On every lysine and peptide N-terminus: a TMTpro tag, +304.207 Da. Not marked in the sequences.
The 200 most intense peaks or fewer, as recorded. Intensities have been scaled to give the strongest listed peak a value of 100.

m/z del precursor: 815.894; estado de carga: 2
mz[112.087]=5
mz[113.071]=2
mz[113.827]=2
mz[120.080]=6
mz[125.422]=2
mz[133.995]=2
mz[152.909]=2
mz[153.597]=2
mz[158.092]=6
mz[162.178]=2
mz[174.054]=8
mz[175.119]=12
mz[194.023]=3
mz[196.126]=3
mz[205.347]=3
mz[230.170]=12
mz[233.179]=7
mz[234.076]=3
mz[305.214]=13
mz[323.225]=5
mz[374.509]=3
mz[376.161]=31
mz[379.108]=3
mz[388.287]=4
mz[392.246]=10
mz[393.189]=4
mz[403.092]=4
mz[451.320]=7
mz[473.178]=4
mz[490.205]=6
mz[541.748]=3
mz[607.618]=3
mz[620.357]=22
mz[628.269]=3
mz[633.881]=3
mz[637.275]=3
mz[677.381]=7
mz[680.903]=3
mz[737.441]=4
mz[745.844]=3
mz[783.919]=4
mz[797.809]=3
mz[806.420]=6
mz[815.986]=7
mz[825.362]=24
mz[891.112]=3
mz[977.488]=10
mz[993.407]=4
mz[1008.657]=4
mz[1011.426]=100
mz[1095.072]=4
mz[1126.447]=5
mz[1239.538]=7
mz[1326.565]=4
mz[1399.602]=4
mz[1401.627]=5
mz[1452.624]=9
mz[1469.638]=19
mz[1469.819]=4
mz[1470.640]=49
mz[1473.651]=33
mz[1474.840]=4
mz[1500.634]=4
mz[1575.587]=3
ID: SLDGEGNFNW[Dioxidation]R [fairly confident, 90%]
Modified residues: dioxidation on W10
Explained intensity: 51%
Bond coverage: 8 of 10
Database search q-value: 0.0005
Observed mass: 1629.773 Da
Fragment annotation: 1011.426 y8, 376.161 y2-NH3, 825.362 y6, 620.357 b3, 305.214 tag ion, 175.119 y1, 392.246 b1, 977.488 b7, 677.381 b4, 1239.538 y10, 806.420 b5, 158.092 y1-NH3, 490.205 y3-NH3, 120.080 imm. F, 112.087 imm. R-NH3, 1126.447 y9, 993.407 y8-H2O, 393.189 y2, 637.275 y4-NH3

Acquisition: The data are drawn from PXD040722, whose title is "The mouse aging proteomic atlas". Source organism: Mus musculus. Digestion was done with trypsin. The instrument was Orbitrap Fusion Lumos.